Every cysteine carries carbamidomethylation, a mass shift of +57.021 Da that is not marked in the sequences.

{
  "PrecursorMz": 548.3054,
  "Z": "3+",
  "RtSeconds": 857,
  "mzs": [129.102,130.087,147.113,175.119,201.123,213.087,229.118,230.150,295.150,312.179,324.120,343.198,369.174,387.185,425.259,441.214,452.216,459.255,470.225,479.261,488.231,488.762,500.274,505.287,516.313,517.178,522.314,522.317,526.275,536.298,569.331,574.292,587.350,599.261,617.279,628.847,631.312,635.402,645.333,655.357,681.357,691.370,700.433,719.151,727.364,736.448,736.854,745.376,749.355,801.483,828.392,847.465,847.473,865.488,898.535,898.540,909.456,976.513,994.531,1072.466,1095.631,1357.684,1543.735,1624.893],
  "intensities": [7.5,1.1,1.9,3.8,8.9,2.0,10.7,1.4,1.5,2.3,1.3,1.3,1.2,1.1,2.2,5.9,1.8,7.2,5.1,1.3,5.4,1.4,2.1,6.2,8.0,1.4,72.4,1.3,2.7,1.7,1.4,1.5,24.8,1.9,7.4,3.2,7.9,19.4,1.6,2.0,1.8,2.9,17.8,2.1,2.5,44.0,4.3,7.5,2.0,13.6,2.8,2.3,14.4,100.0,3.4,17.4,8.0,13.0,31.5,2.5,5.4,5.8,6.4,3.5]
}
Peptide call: (+42.01)-STKEEKPTLAGVNVK (0.99)
Elemental formula: C71H123N19O25
Theoretical neutral mass: 1641.8938 Da
Mass error: +0.4 ppm
Matched intensity: 22%
Backbone bonds with an ion: 10 of 14
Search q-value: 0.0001
Residues whose order the peaks leave open: T2-E4, V12-V14
Fragment assignments:
ion	m/z
y6	587.350
y7	700.433
y8	801.483
y5	516.313
b6	745.376
y1-H2O	129.102
b5	617.279
y14^3	505.287
b4	488.231
b4-H2O	470.225
y9	898.535
b6-H2O	727.364
b2-H2O	213.087
b5-H2O	599.261
y1	147.113
y4^2	230.150
y11-H2O^2	569.331
y3-NH3	343.198
y1-NH3	130.087

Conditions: The specimen is from Chlamydomonas reinhardtii. Conditions of this sample: material: cells, membrane-enriched pellet; treatment: control (UV-B blocked); time: 16 h; medium: High Salt Medium. The peptides come from proteins digested with trypsin. Instrument = Q Exactive HF.